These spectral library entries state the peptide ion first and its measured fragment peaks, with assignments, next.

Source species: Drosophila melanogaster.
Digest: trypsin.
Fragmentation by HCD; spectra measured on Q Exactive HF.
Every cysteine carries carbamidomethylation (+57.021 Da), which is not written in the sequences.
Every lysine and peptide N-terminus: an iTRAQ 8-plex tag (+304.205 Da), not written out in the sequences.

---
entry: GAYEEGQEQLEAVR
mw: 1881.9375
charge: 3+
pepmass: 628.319
mz_array: [166.10,201.18,175.12,136.07,102.05,163.10,451.31,219.19,162.09,143.10,433.26,110.07,160.09,147.11,474.26,161.11,101.07,305.21,145.11,596.33,345.22,165.12,725.37,362.22,203.18,141.10,130.07,145.10,241.08,205.19,163.11,221.19,169.06,129.06,153.11,587.34,139.08,141.09,420.23,159.10,240.10,136.06,348.25,187.09,158.08,434.26,223.20,129.10,186.09,259.09,130.05,157.10,217.08,272.17,188.11,199.07,195.13,274.18,698.37,911.42,158.09,418.29,141.06,715.41]
intensity_array: [999,636,569,561,556,547,462,462,394,377,341,275,261,255,229,228,227,220,213,210,192,185,182,179,176,168,151,144,139,138,133,132,131,130,129,119,117,116,108,101,100,97,96,95,93,60,59,58,55,55,52,52,52,51,51,50,50,49,49,48,48,48,48,48]
annotation: [null,null,"y1","Imm-Y","Imm-E",null,null,null,null,null,"b2",null,null,null,"y4",null,"Imm-Q",null,null,"b3","y3",null,"b4","b1",null,null,null,null,null,null,null,null,null,null,null,"y5",null,null,null,null,null,null,null,null,null,null,null,null,null,null,null,null,null,null,null,null,null,"y2","y6-NH3","b6","y1-NH3",null,null,"y6"]
Confidence: very high, 99%

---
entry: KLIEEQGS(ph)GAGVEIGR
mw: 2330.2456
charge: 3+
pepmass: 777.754
mz_array: [201.18,219.19,143.10,145.11,175.12,136.07,166.10,451.31,369.25,305.21,425.80,203.18,161.11,147.11,345.22,221.19,205.19,163.10,110.07,102.05,145.10,141.09,348.25,884.45,162.09,139.09,223.20,158.09,546.85,362.23,165.12,745.41,141.10,630.35,130.07,232.14,1270.57,737.50,1271.60,126.05,482.34,157.10,197.13,433.30,758.41,149.12,729.92,127.09,163.11,745.08,212.10,129.06,368.76,101.07,461.30,160.09,647.35,155.07,169.10,158.08,129.10,168.06,186.09,169.13]
intensity_array: [999,746,596,489,453,447,412,406,394,365,360,348,325,310,301,280,266,261,254,242,242,240,230,216,200,196,185,182,180,179,163,162,160,159,157,149,148,146,144,139,138,136,130,89,89,83,83,83,76,73,71,71,70,70,70,69,68,67,66,66,65,65,65,64]
annotation: [null,null,null,null,"y1",null,null,null,"b1²⁺","intact tag","b2²⁺",null,null,null,"y3",null,null,null,null,"Imm-E",null,null,null,"y10-H3PO4",null,null,null,"y1-NH3","b4²⁺",null,null,"precursor-H3PO4³⁺ 13C",null,"y6",null,"y2","y13-H3PO4","b1",null,null,"b3²⁺",null,null,null,"y8",null,null,null,null,"precursor-H3PO4³⁺",null,null,null,"Imm-Q",null,null,null,null,null,null,null,null,null,null]
Confidence: very high, 99%